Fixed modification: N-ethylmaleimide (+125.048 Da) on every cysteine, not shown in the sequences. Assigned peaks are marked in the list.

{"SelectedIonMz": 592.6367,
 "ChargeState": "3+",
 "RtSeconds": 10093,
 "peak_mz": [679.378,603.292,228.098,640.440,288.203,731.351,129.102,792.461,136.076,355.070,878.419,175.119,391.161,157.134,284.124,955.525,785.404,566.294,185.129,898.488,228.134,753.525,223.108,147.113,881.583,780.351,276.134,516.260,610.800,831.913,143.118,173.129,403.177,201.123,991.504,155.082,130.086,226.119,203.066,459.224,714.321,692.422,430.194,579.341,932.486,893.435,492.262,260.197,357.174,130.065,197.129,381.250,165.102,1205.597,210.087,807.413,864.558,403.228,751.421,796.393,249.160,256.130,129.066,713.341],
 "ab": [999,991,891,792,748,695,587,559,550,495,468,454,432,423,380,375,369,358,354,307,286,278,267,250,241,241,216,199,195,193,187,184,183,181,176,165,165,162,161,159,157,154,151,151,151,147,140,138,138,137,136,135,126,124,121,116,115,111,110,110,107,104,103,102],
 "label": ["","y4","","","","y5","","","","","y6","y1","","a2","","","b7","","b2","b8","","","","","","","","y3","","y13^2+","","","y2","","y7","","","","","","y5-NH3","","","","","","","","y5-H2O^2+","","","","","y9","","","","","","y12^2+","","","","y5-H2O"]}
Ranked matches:
  LAEEKDVLFQSLCR	0.99
PTMs: only the fixed ones
Chemical formula: C78H126N20O25S
Monoisotopic mass: 1774.8924 Da
Matched intensity: 30%
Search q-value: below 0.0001
Source protein: FI18193p1 (spdi, Q0KHX7)
Species: Drosophila melanogaster
Probably mixed in: DSVQIPIAVLK, charge 2, m/z 591.86; its peaks: 147.113 = y1; 203.066 = b2; 260.197 = y2; 430.194 = b4; 640.440 = y6; 753.525 = y7; 881.583 = y8

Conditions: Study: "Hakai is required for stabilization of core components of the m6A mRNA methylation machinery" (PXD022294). Organism(s): Drosophila melanogaster. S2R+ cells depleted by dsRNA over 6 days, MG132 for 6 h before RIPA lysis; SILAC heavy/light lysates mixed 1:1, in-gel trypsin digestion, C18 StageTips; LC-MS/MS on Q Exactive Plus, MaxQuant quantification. Sample conditions: strain: S2R+; material: cells; genotype: control knockdown (lacZ dsRNA). Cleavage enzyme: trypsin. Fragmentation: HCD; instrument: Q Exactive Plus.